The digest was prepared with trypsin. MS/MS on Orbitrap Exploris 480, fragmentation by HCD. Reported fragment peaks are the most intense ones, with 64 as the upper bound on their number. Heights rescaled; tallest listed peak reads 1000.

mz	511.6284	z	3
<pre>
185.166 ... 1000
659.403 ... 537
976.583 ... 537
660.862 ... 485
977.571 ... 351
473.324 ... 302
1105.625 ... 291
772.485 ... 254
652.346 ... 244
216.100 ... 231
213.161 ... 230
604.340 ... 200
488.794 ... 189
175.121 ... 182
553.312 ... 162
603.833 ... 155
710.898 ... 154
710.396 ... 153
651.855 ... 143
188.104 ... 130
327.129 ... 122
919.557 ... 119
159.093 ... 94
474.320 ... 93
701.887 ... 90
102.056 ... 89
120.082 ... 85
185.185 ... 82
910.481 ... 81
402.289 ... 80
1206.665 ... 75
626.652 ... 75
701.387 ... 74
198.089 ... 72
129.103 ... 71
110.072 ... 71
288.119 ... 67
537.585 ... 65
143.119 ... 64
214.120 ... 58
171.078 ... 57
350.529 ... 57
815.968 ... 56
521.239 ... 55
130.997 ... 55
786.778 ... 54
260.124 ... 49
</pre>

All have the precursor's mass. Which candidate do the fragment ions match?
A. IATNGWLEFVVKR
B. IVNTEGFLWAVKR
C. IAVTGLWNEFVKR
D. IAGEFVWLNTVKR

B, namely IVNTEGFLWAVKR. Matched b and y ions by option: 3 for A, 15 for B, 3 for C and 3 for D.

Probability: 0.99
Peak assignments:
102.056 → imm. E
120.082 → imm. F
159.093 → imm. W
175.121 → y1
185.166 → a2
188.104 → int. NT-CO
198.089 → int. NT-H2O
213.161 → b2
214.120 → int. VN
216.100 → int. NT
288.119 → int. TEG
402.289 → y3
473.324 → y4
488.794 → y8^2+
553.312 → y9^2+
603.833 → y10^2+
604.340 → y10^2+ isotope
651.855 → y11-H2O^2+
652.346 → y11-NH3^2+
659.403 → y5
660.862 → y11^2+
701.387 → y12-H2O^2+
701.887 → y12-NH3^2+
710.396 → y12^2+
710.898 → y12^2+ isotope
772.485 → y6
919.557 → y7
976.583 → y8
1105.625 → y9
1206.665 → y10